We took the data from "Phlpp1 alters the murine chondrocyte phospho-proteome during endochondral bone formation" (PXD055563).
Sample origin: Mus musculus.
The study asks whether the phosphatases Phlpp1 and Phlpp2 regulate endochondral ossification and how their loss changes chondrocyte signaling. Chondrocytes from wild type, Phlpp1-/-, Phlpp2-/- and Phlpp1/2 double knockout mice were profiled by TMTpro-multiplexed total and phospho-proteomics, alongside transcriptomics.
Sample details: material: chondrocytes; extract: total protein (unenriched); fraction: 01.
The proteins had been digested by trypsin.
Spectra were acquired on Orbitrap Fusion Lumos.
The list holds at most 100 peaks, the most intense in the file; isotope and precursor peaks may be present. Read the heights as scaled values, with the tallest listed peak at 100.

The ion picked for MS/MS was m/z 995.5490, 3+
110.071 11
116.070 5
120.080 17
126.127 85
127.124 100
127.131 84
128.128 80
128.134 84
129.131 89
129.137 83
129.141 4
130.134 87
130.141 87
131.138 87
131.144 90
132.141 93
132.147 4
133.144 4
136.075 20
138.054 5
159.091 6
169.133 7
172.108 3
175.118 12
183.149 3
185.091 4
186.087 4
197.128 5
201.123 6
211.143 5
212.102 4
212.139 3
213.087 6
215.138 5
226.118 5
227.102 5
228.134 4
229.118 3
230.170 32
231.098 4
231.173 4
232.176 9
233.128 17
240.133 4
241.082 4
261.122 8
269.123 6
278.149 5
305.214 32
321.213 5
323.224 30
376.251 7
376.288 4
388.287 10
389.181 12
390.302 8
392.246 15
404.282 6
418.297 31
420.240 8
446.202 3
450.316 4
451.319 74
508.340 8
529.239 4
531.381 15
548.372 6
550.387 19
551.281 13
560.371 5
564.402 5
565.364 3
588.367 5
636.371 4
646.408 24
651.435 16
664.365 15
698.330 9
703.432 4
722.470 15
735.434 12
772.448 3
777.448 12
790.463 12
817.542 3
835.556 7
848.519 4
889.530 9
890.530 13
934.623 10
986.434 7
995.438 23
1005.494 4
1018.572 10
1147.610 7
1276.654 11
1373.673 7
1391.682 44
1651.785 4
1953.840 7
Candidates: {"[TMTpro]-LIN[Deamidated]GSVEEEDPYQGTIVLATVK[TMTpro]": "99%"}
Monoisotopic mass: 2983.6251 Da
Error: +0.0 ppm
Share of listed intensity explained: 76%
Bonds covered: 17 of 21
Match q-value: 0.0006
Protein match: Methionine synthase (Mtr, A6H5Y3)
Location: 748-769
Peaks accounted for:
- 451.319: y1
- 550.387: y2
- 651.435: y3
- 722.470: y4
- 835.556: y5
- 934.623: y6
- 418.297: b1
- 531.381: b2
- 646.408: b3
- 703.432: b4
- 790.463: b5
- 889.530: b6
- 1018.572: b7
- 1147.610: b8
- 1276.654: b9
- 1391.682: b10
- 1651.785: b12
- 817.542: y5-H2O
- 772.448: b5-H2O
- 1373.673: b10-H2O
- 390.302: a1
- 389.181: internal PYQ
- 446.202: internal PYQG
- 136.075: Y immonium
- 305.214: whole tag
- 126.127: reporter
- 127.124: reporter
- 127.131: reporter
- 128.128: reporter
- 128.134: reporter
- 129.131: reporter
- 129.137: reporter
- 129.141: reporter
- 130.134: reporter
- 130.141: reporter
- 131.138: reporter
- 131.144: reporter
- 132.141: reporter
- 132.147: reporter
- 133.144: reporter